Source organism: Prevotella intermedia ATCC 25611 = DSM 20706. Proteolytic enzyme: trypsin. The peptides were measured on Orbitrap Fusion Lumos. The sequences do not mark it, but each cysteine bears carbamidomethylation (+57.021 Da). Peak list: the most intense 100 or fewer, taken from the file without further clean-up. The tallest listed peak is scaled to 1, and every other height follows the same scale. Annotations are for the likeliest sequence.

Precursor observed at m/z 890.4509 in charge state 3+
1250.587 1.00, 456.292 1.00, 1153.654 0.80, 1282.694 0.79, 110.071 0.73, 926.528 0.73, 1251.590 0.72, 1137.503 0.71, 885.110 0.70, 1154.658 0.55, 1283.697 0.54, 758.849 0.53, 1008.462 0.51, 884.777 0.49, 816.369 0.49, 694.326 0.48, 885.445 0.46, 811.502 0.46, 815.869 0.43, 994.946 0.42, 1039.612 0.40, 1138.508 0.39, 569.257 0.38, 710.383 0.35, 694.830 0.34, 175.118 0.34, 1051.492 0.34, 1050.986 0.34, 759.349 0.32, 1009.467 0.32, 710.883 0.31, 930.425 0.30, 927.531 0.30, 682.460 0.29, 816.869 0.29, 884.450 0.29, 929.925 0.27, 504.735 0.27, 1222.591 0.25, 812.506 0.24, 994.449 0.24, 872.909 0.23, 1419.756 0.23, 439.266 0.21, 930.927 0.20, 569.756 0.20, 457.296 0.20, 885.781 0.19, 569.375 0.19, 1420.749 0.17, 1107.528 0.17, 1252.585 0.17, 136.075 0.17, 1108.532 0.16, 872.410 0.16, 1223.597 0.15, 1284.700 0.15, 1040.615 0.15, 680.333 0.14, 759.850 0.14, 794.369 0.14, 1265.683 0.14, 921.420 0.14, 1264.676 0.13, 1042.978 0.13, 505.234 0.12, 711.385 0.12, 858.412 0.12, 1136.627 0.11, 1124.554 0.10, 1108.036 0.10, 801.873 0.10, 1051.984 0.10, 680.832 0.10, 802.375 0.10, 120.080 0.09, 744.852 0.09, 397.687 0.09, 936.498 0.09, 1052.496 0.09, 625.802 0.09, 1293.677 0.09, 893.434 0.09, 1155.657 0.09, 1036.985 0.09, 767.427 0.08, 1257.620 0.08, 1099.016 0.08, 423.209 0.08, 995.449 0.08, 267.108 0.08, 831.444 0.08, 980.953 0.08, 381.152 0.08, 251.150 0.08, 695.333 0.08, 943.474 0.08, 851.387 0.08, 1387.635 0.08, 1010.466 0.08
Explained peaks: 175.118 y1 +R, 456.292 y4 +PAI, 569.375 y5 +I, 682.460 y6 +L, 811.502 y7 +E, 926.528 y8 +D, 1039.612 y9 +L, 1153.654 y10 +N, 1282.694 y11 +E, 1419.756 y12 +H, 710.383 y12^2+, 831.444 y14^2+ +EL, 423.209 b3 +RHE, 794.369 b6 +QGW, 397.687 b6^2+, 893.434 b7 +V, 1008.462 b8 +D, 504.735 b8^2+, 1137.503 b9 +E, 569.257 b9^2+, 1250.587 b10 +L, 625.802 b10^2+, 1387.635 b11 +H, 694.326 b11^2+, 758.849 b12^2+ +E, 815.869 b13^2+ +N, 872.410 b14^2+ +L, 929.925 b15^2+ +D, 994.449 b16^2+ +E, 1050.986 b17^2+ +L, 1107.528 b18^2+ +I, 439.266 y4-17, 1136.627 y10-17, 1264.676 y11-18, 921.420 b15-17^2+, 1099.016 b18-17^2+, 1222.591 a10, 884.450 parent-18^3+, 251.150 LH internal, 267.108 HE internal, 381.152 HEN internal, 110.071 immonium H, 457.296 y4 13C, 505.234 b8^2+ 13C, 569.756 b9^2+ 13C, 694.830 b11^2+ 13C, 695.333 b11^2+ 13C2, 710.883 y12^2+ 13C, 711.385 y12^2+ 13C2, 759.349 b12^2+ 13C, 759.850 b12^2+ 13C2, 812.506 y7 13C, 816.369 b13^2+ 13C, 816.869 b13^2+ 13C2, 872.909 b14^2+ 13C, 884.777 parent-18^3+ 13C, 885.110 parent-18^3+ 13C2, 885.445 parent-18^3+ 13C3, 927.531 y8 13C, 930.425 b15^2+ 13C, 930.927 b15^2+ 13C2, 994.946 b16^2+ 13C, 995.449 b16^2+ 13C2, 1009.467 b8 13C, 1010.466 b8 13C2, 1040.615 y9 13C, 1051.492 b17^2+ 13C, 1108.036 b18^2+ 13C, 1108.532 b18^2+ 13C2, 1138.508 b9 13C, 1154.658 y10 13C, 1155.657 y10 13C2, 1223.597 a10 13C, 1251.590 b10 13C, 1252.585 b10 13C2, 1265.683 y11-18 13C, 1283.697 y11 13C, 1284.700 y11 13C2, 1420.749 y12 13C
Candidate: RHEQGWVDELHENLDELIPAIR, 0.99
Theoretical neutral mass: 2668.3358 Da
Precursor error: -1.8 ppm
Bond coverage: 15 of 21
Protein match: Urocanate hydratase (hutU, A0A2A6EE48)
Protein's organism: Prevotella intermedia
Stretches of unproven order: R1-E3, Q4-W6, P19-I21